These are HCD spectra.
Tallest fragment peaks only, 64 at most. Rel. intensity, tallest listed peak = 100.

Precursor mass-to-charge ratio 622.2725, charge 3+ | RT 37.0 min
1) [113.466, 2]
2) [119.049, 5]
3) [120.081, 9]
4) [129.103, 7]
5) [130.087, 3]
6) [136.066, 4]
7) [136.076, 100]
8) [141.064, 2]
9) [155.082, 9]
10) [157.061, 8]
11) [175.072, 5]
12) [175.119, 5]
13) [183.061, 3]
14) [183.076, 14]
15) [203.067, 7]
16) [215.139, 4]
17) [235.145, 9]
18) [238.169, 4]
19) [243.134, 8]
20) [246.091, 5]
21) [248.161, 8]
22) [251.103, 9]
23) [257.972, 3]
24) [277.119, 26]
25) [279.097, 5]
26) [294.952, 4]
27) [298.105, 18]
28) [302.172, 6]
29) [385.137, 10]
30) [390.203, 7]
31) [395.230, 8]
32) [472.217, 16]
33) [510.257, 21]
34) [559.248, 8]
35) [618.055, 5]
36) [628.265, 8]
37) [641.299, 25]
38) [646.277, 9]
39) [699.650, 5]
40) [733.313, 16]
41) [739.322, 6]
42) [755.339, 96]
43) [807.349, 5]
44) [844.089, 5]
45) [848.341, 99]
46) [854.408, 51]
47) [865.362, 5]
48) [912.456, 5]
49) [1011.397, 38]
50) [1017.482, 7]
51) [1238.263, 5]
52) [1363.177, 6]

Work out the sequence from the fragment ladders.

Precursor m/z = 622.2725, charge = 3+, neutral mass = 1863.796 Da.

Beginning at water plus a proton (19.018), read the y ions from the C-terminus:
y2 248.161: +229.143 = perhaps K + T (order unknown)
y3 395.230: +147.069 = F
y4 510.257: +115.027 = D
y5 641.299: +131.042 = M
y6 755.339: +114.040 = N
y7 854.408: +99.069 = V
y8 1017.482: +163.074 = Y
Last y ion to MH+: 847.32 = a gap (residues unknown)

b series, reading in from the N-terminus, initial value a proton (1.007):
b? 472.217: +471.210 = a gap (residues unknown)
b? 559.248: +87.031 = S
b? 646.277: +87.029 = S
b? 733.313: +87.036 = S
b? 848.341: +115.028 = D
b? 1011.397: +163.056 = Y

So far the sequence reads [471.210]SSSDYVNMDF[229.143], with masses in place of the unread parts.

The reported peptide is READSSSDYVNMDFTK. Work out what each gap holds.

READ accounts for the 471.210 gap (calc. 471.208).
TK accounts for the 229.143 gap (calc. 229.143).
The whole peptide comes to 1863.795 Da, against 1863.796 measured.

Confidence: confident, 99%
Assignments:
immonium F: 120.081
y1-H2O: 129.103
y1-NH3: 130.087
immonium Y: 136.076
int. SS-H2O: 157.061
int. SS: 175.072
int. DS: 203.067
int. NM: 246.091
y2: 248.161
int. DY-CO: 251.103
int. DY: 279.097
y3: 395.230
b4: 472.217
y4: 510.257
b5: 559.248
b6-H2O: 628.265
y5: 641.299
b6: 646.277
b7: 733.313
y6: 755.339
b8: 848.341
y7: 854.408
b9: 1011.397
y8: 1017.482